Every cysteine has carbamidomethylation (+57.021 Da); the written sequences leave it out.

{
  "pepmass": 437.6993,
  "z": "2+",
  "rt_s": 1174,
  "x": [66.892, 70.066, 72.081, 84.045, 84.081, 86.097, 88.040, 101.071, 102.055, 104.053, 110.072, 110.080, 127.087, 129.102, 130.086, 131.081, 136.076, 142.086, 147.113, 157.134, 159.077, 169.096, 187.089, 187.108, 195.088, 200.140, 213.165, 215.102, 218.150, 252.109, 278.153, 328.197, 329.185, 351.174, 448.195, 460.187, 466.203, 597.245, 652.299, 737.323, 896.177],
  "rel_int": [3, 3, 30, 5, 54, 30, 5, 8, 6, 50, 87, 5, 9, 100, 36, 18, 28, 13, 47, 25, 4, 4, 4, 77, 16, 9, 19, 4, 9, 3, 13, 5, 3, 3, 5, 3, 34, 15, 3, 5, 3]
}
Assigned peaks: y1+ +K (147.113); y2+ +M (278.153); y7+ (737.323); b2+ +HG (195.088); b3+ +G (252.109); b4+ +V (351.174); b5+ +D (466.203); b6+ +M (597.245); y1-H2O+ (129.102); y1-NH3+ (130.086); b5-H2O+ (448.195); VD-CO internal (187.108); VD internal (215.102); Imm-V (72.081); Imm-K-NH3 (84.081); Imm-D (88.040); Imm-M (104.053); Imm-H (110.072)
Candidates:
1. HGGVDMMK (confidence 0.99)
Mods: none | Formula: C35H59N11O11S2 | Theoretical neutral mass: 873.3837 Da | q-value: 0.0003 | Protein match: FAS1 domain-containing protein (DPMN_084567, A0A9D3YET0) | Location: 258-265

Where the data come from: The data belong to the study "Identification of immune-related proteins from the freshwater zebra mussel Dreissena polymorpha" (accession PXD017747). Material from Dreissena polymorpha was analysed. The sample was digested using trypsin. The measurements were made on Q Exactive HF.